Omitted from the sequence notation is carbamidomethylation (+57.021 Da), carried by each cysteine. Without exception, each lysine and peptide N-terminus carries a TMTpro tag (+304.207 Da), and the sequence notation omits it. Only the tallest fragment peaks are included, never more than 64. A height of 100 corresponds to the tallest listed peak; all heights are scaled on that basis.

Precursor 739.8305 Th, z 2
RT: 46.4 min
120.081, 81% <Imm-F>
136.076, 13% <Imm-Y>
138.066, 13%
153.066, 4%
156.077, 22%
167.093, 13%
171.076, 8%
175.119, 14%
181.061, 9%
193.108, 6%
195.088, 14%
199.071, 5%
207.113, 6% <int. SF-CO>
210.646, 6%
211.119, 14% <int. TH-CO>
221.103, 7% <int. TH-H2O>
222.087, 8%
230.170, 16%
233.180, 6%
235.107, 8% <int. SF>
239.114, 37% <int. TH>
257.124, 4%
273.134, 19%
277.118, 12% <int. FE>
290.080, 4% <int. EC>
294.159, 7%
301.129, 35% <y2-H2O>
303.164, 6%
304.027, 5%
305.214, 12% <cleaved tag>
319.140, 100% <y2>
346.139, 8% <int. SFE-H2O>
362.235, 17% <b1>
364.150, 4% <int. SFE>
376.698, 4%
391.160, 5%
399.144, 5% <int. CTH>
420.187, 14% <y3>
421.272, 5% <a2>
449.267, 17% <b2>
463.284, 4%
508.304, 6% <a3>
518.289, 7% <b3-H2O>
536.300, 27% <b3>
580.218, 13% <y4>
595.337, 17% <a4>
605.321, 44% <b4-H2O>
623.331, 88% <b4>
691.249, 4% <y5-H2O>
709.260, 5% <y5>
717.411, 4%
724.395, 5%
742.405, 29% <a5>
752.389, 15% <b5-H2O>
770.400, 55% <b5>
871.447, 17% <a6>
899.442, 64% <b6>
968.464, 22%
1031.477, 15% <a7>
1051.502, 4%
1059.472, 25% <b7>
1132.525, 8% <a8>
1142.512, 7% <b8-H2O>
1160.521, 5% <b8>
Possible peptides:
#1 GSSSFECTHY (99%)
Chemical formula: C57[13C]7H92N14[15N]2O22S | Calculated monoisotopic mass: 1477.6468 Da | Error: -0.3 ppm | Explained intensity: 78% | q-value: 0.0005 | Source protein: Catechol O-methyltransferase (Comt, P22734) | Protein's organism: Rattus norvegicus | Measured neutral mass: 1477.646 Da | Peptide ends: one end was not made by the enzyme | Stretches of unproven order: H9-Y10

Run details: Source organism: Rattus norvegicus. Experimental condition: strain: Wistar (RjHan:WI), male; material: liver; fraction: 2. Protease used: trypsin. MS/MS on Q Exactive HF, fragmentation by HCD.